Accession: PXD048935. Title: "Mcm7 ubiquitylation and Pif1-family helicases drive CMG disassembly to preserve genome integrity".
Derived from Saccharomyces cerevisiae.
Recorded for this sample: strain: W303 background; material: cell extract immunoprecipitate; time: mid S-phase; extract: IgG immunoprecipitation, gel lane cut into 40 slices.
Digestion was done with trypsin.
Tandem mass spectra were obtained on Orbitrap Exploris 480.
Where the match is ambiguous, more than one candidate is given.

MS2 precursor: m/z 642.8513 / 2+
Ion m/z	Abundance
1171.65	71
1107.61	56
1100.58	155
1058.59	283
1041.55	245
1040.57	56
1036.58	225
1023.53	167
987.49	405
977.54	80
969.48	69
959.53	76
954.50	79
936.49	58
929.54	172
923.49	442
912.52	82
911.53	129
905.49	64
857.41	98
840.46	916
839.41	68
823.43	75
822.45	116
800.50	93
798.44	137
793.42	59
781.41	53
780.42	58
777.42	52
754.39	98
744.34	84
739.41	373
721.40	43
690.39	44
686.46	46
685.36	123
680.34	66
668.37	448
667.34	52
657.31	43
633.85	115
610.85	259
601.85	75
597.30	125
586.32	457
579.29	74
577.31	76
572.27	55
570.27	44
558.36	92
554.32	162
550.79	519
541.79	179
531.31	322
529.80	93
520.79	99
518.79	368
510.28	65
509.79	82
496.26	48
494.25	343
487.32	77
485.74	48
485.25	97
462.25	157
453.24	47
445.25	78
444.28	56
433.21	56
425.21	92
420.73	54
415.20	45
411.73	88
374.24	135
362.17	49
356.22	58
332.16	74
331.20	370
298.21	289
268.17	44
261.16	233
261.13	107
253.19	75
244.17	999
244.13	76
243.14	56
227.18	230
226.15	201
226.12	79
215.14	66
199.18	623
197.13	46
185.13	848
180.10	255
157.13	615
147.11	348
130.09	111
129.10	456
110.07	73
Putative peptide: LALM(ox)TAHSLSPK (confidence 0.99)
Mods: oxidation on M4
Error: -2.1 ppm
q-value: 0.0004
Protein: Cell division control protein 53 (CDC53, Q12018)
Location: 366-377
Organism: Saccharomyces cerevisiae
Measured neutral mass: 1283.688 Da
Residues the ladder does not order: L1-A2
Ions assigned: 244.17 y2, 840.46 y8, 185.13 b2, 157.13 a2, 550.79 y10++, 129.10 y1-H2O, 668.37 y6, 923.49 y9-CH4SO, 987.49 y9, 739.41 y7, 331.20 y3, 518.79 y10-CH4SO++, 147.11 y1, 494.25 y9++, 531.31 y5, 298.21 b3, 610.85 parent-CH4SO++, 1041.55 b10, 1036.58 y10-CH4SO, 226.15 y2-H2O, 541.79 y10-H2O++, 1023.53 b10-H2O, 462.25 y9-CH4SO++, 1100.58 y10, 822.45 y8-H2O, 633.85 parent-H2O++, 130.09 y1-NH3, 261.13 internal LM(ox), 754.39 b7, 425.21 internal HSLS, 411.73 y8-H2O++, 977.54 b10-CH4SO, 954.50 b9, 445.25 b4, 577.31 y11-H2O++, 823.43 y8-NH3, 110.07 immonium H, 969.48 y9-H2O, 936.49 b9-H2O, 433.21 internal ALM(ox)T, 1107.61 y11-CH4SO, 444.28 y4, 420.73 y8++, 362.17 internal LM(ox)T, 690.39 b7-CH4SO, 721.40 y7-H2O
Likely co-fragmented peptide: LLEENKAILNK [z=2] - 227.18 b2, 261.16 y2, 356.22 b3, 487.32 y4, 558.36 y5, 686.46 y6, 798.44 b7, 800.50 y7, 929.54 y8, 1058.59 y9